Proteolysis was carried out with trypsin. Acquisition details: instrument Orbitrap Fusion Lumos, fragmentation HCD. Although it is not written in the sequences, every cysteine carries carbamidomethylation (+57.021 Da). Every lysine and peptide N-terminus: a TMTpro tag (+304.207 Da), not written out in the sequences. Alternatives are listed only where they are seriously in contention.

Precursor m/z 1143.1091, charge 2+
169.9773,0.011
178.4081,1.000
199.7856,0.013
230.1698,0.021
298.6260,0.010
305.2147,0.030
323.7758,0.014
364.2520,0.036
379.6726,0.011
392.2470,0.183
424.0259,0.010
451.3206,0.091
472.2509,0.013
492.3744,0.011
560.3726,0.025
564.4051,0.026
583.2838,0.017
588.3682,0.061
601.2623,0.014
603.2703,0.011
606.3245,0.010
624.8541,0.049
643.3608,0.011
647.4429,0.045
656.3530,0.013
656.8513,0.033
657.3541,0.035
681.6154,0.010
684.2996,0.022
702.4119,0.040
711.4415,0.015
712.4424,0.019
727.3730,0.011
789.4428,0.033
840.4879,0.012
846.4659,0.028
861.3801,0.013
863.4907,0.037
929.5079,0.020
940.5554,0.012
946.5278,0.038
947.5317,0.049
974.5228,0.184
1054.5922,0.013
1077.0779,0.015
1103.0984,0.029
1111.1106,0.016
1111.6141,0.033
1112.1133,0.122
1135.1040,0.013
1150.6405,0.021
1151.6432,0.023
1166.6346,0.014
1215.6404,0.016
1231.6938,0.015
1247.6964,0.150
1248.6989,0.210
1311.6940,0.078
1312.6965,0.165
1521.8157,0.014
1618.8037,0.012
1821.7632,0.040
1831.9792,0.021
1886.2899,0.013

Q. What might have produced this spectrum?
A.
* SPVNSGQPPNYEM[Oxidation]LK, 0.99

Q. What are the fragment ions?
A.
m/z 1248.6989: y8-CH4SO+ isotope
m/z 974.5228: b7+
m/z 392.2470: b1+
m/z 1247.6964: y8-CH4SO+
m/z 451.3206: y1+
m/z 1311.6940: y8+
m/z 588.3682: b3+
m/z 647.4429: y3-CH4SO+
m/z 702.4119: b4+
m/z 946.5278: a7+
m/z 364.2520: a1+
m/z 789.4428: b5+
m/z 1111.6141: precursor-CH4SO++ isotope
m/z 305.2147: cleaved tag
m/z 846.4659: b6+
m/z 564.4051: y2+
m/z 560.3726: a3+
m/z 1151.6432: y7-CH4SO+ isotope
m/z 1150.6405: y7-CH4SO+
m/z 583.2838: PVNSGQ internal
m/z 1111.1106: precursor-CH4SO++
m/z 711.4415: y3+
m/z 601.2623: PPNYE internal
m/z 656.3530: y8++
m/z 840.4879: y4+

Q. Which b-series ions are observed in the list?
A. b1, b3, b4, b5, b6 and b7.

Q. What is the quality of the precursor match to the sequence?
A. The calculated m/z comes out at 1143.1082, for an error of +0.8 ppm.

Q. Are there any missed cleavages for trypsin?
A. No site was missed.